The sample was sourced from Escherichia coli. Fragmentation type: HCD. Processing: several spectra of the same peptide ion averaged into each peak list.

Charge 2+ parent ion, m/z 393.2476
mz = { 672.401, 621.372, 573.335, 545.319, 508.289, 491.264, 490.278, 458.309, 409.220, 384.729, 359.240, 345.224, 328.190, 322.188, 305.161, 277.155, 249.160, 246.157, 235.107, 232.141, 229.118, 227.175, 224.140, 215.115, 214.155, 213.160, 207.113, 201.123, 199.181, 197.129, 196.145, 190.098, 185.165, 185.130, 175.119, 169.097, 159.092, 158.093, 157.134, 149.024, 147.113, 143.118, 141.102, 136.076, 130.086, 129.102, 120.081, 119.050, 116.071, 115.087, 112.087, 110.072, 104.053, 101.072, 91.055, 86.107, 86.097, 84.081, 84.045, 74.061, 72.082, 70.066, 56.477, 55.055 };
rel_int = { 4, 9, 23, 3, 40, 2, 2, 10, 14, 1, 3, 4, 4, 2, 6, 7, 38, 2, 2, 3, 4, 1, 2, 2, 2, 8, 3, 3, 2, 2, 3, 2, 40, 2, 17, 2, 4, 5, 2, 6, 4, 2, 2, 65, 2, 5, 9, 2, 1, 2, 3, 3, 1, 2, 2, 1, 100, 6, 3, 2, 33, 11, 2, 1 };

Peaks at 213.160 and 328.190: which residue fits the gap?
For a gap of 115.030, the match is aspartate (D), with residue mass 115.027.

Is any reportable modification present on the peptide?
The answer is no.

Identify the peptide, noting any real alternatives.
LVDLIGR, probability 90%

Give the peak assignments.
175.12 y1, 232.14 y2, 345.22 y3, 458.31 y4, 573.34 y5, 672.40 y6, 213.16 b2, 328.19 b3, 158.09 y1-17, 215.12 y2-17, 185.17 a2, 199.18 internal LI-28, 201.12 internal DL-28, 227.18 internal LI, 229.12 internal DL, 72.08 V immonium, 86.10 L/I immonium, 112.09 R-17 immonium

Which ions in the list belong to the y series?
y1, y2, y3, y4, y5 and y6.

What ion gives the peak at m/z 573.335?
Peak at m/z 573.335, assigned y5: the last 5 residues (DLIGR), charge 1+.

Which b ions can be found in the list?
b2 and b3.